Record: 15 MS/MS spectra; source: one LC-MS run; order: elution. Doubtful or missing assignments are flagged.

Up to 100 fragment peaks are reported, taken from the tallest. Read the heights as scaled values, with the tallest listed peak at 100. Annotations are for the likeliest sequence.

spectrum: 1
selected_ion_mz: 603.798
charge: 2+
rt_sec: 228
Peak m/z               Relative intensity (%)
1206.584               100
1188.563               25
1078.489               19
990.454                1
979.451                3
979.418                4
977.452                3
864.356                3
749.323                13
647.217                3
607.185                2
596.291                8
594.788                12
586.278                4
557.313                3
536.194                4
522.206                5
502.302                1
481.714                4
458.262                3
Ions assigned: b4 = 458.262; parent-H2O^2 = 594.788; y7 = 749.323; y8 = 864.356; y9 = 977.452; y10 = 1078.489; parent = 1206.584
Sequences that fit:
* KTIDDETGEAK, probability 0.90
PTMs: none
Elemental formula: C49H83N13O22
Specificity: one end was not made by the enzyme
Residues the ladder does not order: D5-K11

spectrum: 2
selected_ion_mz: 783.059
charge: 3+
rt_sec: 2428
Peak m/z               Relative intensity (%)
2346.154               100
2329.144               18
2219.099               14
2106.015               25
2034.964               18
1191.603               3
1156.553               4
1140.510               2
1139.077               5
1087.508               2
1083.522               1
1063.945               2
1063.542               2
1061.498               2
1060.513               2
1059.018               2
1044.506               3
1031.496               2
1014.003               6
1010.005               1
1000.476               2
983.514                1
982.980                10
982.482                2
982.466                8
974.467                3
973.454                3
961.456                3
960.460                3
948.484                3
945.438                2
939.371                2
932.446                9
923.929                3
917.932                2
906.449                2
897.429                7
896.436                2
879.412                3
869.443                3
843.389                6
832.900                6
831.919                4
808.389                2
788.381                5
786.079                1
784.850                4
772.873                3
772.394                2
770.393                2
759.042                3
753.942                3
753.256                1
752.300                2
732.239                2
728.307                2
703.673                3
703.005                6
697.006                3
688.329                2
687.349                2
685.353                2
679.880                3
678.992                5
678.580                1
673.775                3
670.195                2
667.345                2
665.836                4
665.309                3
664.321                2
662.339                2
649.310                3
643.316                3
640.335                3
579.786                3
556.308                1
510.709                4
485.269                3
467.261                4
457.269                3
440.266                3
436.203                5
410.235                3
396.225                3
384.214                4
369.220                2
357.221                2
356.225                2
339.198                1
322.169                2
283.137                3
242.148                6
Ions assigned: b3 = 242.148; y4 = 436.203; b6-H2O = 467.261; b6 = 485.269; b7 = 556.308; b8-H2O = 667.345; b8 = 685.353; b9 = 772.394; y13^2 = 788.381; y14^2 = 831.919; b16^2 = 843.389; y15^2 = 896.436; y17-H2O^2 = 973.454; y17^2 = 982.466; b19^2 = 1014.003; y19-H2O^2 = 1044.506; b11 = 1063.542; y10 = 1156.553; b12 = 1191.603; y18 = 2034.964; y19 = 2106.015; y20 = 2219.099
Sequences that fit:
* AGLAATAESYKQHNQDLIN(deam)SSK, probability 0.90
PTMs: deamidation on N19
Elemental formula: C99H159N29O37
Residues the ladder does not order: A1-G2, Y10-K11, H13-D16, S20-K22

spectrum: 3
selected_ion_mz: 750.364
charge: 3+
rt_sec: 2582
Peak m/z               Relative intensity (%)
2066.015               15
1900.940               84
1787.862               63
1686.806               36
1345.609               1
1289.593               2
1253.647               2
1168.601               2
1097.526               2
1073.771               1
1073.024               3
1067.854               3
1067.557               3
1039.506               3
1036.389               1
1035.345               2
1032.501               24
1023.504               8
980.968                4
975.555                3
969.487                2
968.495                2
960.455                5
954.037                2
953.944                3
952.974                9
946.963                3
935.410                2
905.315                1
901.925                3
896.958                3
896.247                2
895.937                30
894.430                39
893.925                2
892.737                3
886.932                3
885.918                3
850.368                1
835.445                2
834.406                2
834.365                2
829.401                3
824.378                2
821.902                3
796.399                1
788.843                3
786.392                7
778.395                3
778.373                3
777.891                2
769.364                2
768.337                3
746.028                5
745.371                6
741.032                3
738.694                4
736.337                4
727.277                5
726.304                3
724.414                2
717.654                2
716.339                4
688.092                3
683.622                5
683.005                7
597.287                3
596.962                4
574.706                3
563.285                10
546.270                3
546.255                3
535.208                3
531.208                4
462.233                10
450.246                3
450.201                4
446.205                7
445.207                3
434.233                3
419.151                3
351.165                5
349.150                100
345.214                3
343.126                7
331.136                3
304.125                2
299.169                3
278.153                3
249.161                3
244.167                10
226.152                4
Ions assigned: y2 = 244.167; b3-H2O = 331.136; y3 = 345.214; b3 = 349.150; b4-NH3 = 445.207; b4 = 462.233; b5-NH3 = 546.255; b5 = 563.285; y6 = 724.414; y14-NH3^2 = 777.891; y14-NH3^2 iso1 = 778.395; y14^2 = 786.392; y7-H2O = 835.445; y16-NH3^2 = 885.918; y16^2 = 894.430; y8 = 968.495; y18-H2O^2 = 1023.504; y18^2 = 1032.501; y9 = 1067.557; y11 = 1253.647; y15 = 1686.806; y16 = 1787.862; y17 = 1900.940
Sequences that fit:
* NAYITN(deam)GNFSVVDENKHTPK, probability 0.98
PTMs: deamidation on N6
Elemental formula: C98H149N27O34
Residues the ladder does not order: N1-A2, G7-F9, S10-V11, D13-E14, N15-H17, P19-K20

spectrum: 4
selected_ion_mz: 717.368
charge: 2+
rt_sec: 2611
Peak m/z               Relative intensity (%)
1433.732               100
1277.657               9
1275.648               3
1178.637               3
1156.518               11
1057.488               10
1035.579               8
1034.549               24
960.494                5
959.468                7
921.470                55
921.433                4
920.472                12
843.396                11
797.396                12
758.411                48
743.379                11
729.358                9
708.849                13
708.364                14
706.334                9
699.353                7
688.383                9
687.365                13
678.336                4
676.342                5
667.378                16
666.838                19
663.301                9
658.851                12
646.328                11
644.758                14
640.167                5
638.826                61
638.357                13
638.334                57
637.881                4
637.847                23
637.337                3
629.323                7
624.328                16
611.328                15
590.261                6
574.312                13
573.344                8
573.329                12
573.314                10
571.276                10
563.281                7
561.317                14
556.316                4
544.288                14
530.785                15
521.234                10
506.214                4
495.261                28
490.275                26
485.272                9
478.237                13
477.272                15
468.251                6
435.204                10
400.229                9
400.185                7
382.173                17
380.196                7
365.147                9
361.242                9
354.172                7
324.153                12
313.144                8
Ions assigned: y3 = 361.242; b5-H2O = 382.173; b5 = 400.185; b6-H2O = 495.261; y5 = 573.329; y12-H2O^2 = 629.323; y12^2 = 638.334; y13^2 = 666.838; b7 = 676.342; y6 = 687.365; parent-H2O^2 = 708.364; parent-NH3^2 = 708.849; b8-H2O = 729.358; y7 = 758.411; b9-H2O = 843.396; y8 = 921.470; y9 = 1034.549; b12-H2O = 1156.518; y12 = 1275.648; parent = 1433.732
Sequences that fit:
* TGPGSIYANPN(deam)TLK, probability 0.95
PTMs: deamidation on N11
Elemental formula: C63H100N16O22
Residues the ladder does not order: P3-S5, P10-N11, T12-K14

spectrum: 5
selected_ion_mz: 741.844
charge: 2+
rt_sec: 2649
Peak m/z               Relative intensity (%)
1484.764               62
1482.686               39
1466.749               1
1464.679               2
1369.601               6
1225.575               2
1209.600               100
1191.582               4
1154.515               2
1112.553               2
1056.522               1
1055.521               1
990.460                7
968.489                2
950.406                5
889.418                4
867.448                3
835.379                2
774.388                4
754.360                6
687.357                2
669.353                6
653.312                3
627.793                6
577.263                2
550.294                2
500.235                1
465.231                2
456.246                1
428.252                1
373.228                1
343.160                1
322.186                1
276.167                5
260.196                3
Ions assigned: y2 = 322.186; y4 = 550.294; y9^2 = 577.263; y10^2 = 627.793; y5-H2O = 669.353; y5 = 687.357; y6 = 774.388; y7 = 889.418; y8 = 990.460; y11 = 1369.601; parent = 1482.686
Sequences that fit:
* IDTYTDSHDIFR, probability 0.90
PTMs: none
Elemental formula: C65H95N17O23
Specificity: one end was not made by the enzyme
Residues the ladder does not order: D9-I10, F11-R12

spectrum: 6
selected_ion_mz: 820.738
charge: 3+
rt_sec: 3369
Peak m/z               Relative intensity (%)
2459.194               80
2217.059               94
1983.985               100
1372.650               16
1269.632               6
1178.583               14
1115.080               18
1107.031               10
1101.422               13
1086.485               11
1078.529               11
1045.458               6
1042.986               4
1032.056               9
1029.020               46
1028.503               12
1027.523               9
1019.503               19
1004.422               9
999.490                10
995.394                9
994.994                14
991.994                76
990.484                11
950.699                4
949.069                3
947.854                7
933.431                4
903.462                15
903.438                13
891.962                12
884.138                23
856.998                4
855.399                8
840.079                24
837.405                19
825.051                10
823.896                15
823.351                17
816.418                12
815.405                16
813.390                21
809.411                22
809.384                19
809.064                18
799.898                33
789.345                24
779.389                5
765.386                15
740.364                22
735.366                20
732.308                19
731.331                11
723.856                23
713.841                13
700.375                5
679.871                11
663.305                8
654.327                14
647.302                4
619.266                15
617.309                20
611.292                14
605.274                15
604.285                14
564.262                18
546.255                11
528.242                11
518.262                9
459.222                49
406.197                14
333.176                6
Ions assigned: y3 = 333.176; b3 = 406.197; b4-H2O = 459.222; b5-H2O = 546.255; b5 = 564.262; b13-H2O^2 = 713.841; b7-H2O = 731.331; b7-NH3 = 732.308; y14^2 = 735.366; b14^2 = 779.389; y15^2 = 799.898; y8 = 816.418; y17^2 = 891.962; y9 = 903.462; y20-NH3^2 = 1019.503; y19 = 1983.985
Sequences that fit:
* ELYASNALQ(deam)TTHNLSAQGNLGEK, probability 0.40
* ELYASNALQTTHN(deam)LSAQGNLGEK, probability 0.25
* ELYASNALQTTHNLSAQGNLGEK isolated at M+1, probability 0.15

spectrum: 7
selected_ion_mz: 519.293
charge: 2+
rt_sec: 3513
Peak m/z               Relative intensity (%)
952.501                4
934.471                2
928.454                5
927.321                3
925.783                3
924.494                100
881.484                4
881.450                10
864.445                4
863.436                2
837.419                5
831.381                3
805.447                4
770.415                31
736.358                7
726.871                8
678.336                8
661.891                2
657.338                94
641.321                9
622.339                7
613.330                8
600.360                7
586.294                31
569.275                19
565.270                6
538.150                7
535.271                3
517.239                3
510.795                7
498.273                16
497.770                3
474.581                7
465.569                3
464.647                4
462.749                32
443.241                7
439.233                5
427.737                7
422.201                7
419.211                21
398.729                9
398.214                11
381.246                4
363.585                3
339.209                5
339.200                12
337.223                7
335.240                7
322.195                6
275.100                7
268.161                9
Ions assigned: b3 = 268.161; internal-AT(-h2o)LA = 339.200; b4 = 381.246; y3-NH3 = 422.201; y3 = 439.233; y8^2 = 462.749; y4-NH3 = 569.275; y4 = 586.294; y5 = 657.338; y6 = 770.415; y8 = 924.494
Sequences that fit:
* IAT(-h2o)LAFTYR, probability 0.90
PTMs: dehydration on T3
Elemental formula: C50H76N12O12
Residues the ladder does not order: A2-T3, T7-R9

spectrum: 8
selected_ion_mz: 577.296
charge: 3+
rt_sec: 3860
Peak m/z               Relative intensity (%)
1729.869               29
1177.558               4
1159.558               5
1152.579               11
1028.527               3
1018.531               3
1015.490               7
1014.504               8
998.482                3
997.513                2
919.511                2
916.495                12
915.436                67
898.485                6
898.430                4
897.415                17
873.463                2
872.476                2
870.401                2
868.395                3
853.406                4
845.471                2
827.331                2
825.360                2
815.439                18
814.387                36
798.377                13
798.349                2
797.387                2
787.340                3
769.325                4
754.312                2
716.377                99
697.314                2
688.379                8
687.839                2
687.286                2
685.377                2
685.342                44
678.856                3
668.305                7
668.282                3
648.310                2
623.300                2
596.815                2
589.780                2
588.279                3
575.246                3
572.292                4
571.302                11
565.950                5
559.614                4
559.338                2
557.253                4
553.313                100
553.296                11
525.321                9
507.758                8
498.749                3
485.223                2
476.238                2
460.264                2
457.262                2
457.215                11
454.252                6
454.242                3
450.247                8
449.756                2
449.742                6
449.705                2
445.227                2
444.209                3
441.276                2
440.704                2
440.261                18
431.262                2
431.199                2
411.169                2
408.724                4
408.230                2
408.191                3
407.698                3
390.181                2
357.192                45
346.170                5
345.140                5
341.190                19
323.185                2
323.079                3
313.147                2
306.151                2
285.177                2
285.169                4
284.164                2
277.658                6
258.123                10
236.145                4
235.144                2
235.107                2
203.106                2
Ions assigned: no ion series assigned
Sequences that fit: not identified

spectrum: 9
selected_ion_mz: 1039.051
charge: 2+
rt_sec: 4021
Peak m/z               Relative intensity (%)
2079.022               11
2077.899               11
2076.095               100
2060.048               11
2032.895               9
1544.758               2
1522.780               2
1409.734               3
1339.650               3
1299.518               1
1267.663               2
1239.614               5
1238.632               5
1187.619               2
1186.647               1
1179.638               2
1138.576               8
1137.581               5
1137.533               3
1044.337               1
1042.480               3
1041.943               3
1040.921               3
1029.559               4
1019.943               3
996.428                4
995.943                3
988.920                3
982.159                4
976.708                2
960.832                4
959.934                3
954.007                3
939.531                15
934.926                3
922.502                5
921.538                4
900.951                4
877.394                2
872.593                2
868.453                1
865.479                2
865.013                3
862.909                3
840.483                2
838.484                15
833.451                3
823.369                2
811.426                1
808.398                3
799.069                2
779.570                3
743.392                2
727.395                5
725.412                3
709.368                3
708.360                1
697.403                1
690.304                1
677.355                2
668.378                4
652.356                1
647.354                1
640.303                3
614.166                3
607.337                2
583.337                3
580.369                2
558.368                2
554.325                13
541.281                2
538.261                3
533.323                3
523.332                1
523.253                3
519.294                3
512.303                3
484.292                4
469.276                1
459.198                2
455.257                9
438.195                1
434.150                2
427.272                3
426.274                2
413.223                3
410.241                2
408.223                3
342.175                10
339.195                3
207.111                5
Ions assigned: no ion series assigned
Sequences that fit: unassigned

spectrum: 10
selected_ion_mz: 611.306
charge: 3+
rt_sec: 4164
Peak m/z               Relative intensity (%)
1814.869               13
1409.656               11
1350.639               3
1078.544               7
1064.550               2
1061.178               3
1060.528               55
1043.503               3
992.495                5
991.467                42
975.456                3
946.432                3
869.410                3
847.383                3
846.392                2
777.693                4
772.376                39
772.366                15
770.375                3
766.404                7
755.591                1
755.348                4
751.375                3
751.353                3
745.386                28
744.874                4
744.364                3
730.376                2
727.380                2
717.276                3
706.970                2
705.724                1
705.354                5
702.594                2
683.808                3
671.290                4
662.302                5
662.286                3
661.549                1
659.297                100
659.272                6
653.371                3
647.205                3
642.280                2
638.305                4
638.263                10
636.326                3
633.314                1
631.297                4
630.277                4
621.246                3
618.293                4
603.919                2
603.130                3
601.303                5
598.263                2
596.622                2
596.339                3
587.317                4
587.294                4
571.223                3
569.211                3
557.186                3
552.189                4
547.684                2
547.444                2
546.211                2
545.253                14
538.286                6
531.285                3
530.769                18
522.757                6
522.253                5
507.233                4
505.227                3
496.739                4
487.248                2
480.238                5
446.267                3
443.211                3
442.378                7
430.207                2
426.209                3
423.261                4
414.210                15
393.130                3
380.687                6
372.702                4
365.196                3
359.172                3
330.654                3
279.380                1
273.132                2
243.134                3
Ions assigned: b4^2 = 273.132; internal-LMN = 359.172; b3 = 414.210; y3 = 423.261; b7-H2O^2 = 426.209; y9-NH3^2 = 522.253; y9-NH3^2 iso1 = 522.757; y9^2 = 530.769; y4 = 538.286; b4 = 545.253; y10^2 = 587.317; b5-NH3 = 642.280; b5 = 659.297; b6-NH3 = 755.348; y6 = 766.404; b6 = 772.376; y9-NH3 = 1043.503; y9 = 1060.528; b12 = 1409.656
Sequences that fit:
* HYLMNIPT(-h2o)NDIDLYK, probability 0.65
* HYLMNIPTND(-h2o)IDLYK, probability 0.15
The doubt is over which residue is modified.

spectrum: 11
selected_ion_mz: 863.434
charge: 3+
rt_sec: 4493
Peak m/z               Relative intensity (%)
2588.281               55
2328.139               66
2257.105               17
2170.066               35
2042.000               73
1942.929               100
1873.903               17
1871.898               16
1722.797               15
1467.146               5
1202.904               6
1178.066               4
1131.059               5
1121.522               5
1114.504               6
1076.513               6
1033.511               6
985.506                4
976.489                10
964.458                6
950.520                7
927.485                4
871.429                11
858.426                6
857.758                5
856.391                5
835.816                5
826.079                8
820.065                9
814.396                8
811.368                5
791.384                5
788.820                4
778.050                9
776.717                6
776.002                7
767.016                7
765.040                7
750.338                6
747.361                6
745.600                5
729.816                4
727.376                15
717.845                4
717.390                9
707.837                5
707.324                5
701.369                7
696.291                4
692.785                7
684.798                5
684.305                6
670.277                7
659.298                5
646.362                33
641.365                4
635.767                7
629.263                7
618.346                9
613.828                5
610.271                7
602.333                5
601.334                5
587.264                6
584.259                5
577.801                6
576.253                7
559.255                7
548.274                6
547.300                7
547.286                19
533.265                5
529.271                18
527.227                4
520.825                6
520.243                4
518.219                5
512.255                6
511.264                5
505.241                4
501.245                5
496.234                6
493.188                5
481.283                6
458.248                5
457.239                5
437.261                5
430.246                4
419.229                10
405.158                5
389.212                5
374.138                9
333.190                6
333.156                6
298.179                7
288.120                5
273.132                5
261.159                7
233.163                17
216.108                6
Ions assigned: no ion series assigned
Sequences that fit: no confident match

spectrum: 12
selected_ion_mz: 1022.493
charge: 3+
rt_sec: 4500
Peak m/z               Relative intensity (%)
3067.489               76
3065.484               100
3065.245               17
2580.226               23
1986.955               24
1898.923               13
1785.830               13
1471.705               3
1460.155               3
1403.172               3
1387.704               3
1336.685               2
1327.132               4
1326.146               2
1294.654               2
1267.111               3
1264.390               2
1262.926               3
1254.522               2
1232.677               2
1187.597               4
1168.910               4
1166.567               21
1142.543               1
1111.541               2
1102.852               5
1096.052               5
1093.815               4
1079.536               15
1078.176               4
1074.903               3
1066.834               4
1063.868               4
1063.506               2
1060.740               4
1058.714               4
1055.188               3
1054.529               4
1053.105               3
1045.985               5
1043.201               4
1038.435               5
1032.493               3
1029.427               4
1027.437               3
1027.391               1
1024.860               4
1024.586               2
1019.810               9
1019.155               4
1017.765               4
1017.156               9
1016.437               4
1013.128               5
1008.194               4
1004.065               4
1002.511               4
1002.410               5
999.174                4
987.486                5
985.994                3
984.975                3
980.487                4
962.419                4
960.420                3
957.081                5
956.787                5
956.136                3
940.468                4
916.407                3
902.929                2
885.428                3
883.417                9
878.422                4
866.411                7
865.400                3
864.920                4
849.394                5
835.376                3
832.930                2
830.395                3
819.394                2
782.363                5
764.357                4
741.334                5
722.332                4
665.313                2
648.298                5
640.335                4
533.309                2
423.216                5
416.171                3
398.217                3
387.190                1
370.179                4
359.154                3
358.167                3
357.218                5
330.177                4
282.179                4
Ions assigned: b3-H2O = 282.179; y3-H2O = 358.167; y3-NH3 = 359.154; internal-TVDA = 387.190; y12^2 = 640.335; y7-H2O = 764.357; y7 = 782.363; b15^2 = 865.400; y8 = 883.417; b18-H2O^2 = 984.975; y10 = 1079.536; b21^2 = 1142.543; y11 = 1166.567; b11 = 1254.522; y24^2 = 1326.146; y13 = 1336.685; b26^2 = 1403.172; b18 = 1986.955; y23 = 2580.226; parent = 3065.484
Sequences that fit:
* VTVDANYN(deam)FNDKLYAGLSPVTFTSADNK, probability 0.35
* VTVDANYNFN(deam)DKLYAGLSPVTFTSADNK, probability 0.30
* VTVDAN(deam)YNFNDKLYAGLSPVTFTSADNK, probability 0.25
The doubt is over which residue is modified.

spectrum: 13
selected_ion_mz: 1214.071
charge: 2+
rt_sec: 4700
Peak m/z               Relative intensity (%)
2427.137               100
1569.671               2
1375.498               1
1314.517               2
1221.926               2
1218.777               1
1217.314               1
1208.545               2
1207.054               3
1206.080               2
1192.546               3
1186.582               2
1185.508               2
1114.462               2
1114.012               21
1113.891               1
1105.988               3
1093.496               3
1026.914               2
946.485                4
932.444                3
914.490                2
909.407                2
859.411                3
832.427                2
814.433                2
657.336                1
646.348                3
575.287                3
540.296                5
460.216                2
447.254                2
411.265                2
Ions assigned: b4 = 411.265; y4 = 447.254; b5 = 540.296; y6 = 646.348; y7-H2O = 814.433; y7 = 832.427; b8 = 859.411; y8 = 946.485; y19^2 = 1114.012
Sequences that fit:
* SLPLEN(deam)GFEFTNMNWAQVSNK, probability 0.40
* SLPLENGFEFTN(deam)MNWAQVSNK, probability 0.35
* SLPLENGFEFTNMN(deam)WAQVSNK, probability 0.10
The doubt is over which residue is modified.

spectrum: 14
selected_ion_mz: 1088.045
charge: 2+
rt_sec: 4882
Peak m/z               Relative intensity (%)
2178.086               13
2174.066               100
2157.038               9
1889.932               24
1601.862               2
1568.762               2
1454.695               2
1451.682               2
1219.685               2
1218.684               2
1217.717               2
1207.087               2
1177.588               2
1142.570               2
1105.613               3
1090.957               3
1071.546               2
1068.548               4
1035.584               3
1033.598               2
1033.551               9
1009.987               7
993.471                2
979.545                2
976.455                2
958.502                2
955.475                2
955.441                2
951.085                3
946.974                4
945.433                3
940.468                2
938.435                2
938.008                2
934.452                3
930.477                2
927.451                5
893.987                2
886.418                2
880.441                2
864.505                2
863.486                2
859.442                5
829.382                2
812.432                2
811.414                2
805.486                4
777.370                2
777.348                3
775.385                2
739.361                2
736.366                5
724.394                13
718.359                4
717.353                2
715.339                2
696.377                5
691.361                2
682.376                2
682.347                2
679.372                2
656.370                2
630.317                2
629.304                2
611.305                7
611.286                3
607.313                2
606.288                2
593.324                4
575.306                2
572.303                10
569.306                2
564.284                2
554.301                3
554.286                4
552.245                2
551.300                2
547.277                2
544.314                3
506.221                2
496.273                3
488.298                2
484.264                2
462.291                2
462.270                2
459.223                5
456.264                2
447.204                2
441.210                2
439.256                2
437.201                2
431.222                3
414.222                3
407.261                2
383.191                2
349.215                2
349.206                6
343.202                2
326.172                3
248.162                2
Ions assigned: b4 = 383.191; y3 = 407.261; b6 = 611.305; y6 = 696.377; y12-H2O^2 = 717.353; b7 = 724.394; b8 = 811.414; y7 = 859.442; y8 = 958.502; y17^2 = 1009.987; y9-H2O = 1068.548; y12 = 1451.682; y16 = 1889.932
Sequences that fit:
* GVEPDLLSN(deam)YQVYTGMIFK, probability 0.85
* GVEPDLLSNYQ(deam)VYTGMIFK, probability 0.10
The doubt is over which residue is modified.
PTMs: deamidation on N9
Elemental formula: C100H151N21O31S
Residues the ladder does not order: G1-V2, D5-L6, N9-Q11, T14-M16, I17-K19

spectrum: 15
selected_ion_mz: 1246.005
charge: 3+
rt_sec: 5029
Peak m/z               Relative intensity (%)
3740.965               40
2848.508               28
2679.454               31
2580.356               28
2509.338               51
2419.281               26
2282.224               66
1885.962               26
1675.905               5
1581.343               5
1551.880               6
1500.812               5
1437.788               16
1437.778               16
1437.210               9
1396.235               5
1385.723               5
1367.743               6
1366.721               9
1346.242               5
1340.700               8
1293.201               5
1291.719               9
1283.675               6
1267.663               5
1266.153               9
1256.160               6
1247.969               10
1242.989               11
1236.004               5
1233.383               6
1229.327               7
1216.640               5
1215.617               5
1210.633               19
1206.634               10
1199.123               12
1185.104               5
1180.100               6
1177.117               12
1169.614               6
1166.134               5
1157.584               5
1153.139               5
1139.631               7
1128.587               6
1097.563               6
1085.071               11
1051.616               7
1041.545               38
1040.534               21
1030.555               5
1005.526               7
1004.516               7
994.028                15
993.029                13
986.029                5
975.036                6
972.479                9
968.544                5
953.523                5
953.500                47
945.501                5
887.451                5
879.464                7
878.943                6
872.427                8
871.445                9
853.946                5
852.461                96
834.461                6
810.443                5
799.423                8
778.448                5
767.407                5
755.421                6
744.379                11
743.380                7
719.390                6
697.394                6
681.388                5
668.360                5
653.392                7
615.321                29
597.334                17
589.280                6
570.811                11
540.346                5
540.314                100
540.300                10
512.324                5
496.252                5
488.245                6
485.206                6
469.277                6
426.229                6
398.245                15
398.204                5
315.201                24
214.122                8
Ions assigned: y3 = 315.201; y5-NH3 = 426.229; y6 = 540.314; y8 = 668.360; y17^2 = 719.390; y18-NH3^2 = 767.407; y10-H2O = 834.461; y10 = 852.461; y11 = 953.500; y12 = 1040.534; y12 iso1 = 1041.545; y37^3 = 1169.614; y14 = 1210.633; y15-H2O = 1291.719; y16 = 1366.721; y17 = 1437.778; y31 = 2848.508
Sequences that fit:
* IDM(ox)AAIQQTGVSSIDQLLVGQIAGVAVSTPSGAPGAPAK isolated at M+1, probability 0.80

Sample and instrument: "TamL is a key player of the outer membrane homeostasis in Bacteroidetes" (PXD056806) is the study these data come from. The sample was taken from Flavobacterium johnsoniae. Outer membrane or OMV proteins digested by FASP with trypsin; nanoLC (C18 Aurora 25 cm, 60 min gradient) on timsTOF Pro with DDA-PASEF. Conditions of this sample: medium: CYE medium. Peptides were generated by digestion with trypsin. Acquisition was done on timsTOF Pro.